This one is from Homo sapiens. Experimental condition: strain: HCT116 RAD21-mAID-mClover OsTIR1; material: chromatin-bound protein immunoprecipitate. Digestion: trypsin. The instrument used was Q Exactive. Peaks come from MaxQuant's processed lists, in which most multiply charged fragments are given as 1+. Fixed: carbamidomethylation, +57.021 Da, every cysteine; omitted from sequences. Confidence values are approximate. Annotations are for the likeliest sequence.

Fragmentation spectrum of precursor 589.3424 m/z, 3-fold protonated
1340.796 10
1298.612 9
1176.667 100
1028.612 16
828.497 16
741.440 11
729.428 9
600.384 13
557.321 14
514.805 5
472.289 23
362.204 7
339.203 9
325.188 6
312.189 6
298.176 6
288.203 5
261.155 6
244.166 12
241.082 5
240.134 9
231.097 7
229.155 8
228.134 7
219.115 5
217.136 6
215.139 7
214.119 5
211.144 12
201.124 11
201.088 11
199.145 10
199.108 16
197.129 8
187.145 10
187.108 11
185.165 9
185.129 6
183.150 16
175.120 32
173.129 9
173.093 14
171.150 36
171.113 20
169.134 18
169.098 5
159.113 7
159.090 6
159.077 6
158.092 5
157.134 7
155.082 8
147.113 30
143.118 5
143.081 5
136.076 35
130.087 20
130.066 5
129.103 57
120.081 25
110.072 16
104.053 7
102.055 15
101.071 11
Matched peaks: 101.071 -> Imm-Q | 102.055 -> Imm-E | 158.092 -> y1-NH3 | 171.113 -> a2 | 175.120 -> y1 | 199.108 -> b2 | 214.119 -> int AAA | 228.134 -> y4-NH3++ | 298.176 -> b3 | 325.188 -> int PVQ | 472.289 -> y4 | 514.805 -> y9++ | 600.384 -> y5 | 729.428 -> y6 | 828.497 -> y7 | 1028.612 -> y9 | 1340.796 -> y13
Leading candidate: TPVQAAAVSIVEKPVTR (99%)
Modified residues: none | Molecular formula: C78H136N22O24 | Backbone bonds with an ion: 9 of 16 | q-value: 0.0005 | Neutral mass: 1765.005 Da | Residues the ladder does not order: T1-P2, A5-V8, S9-I10, P14-T16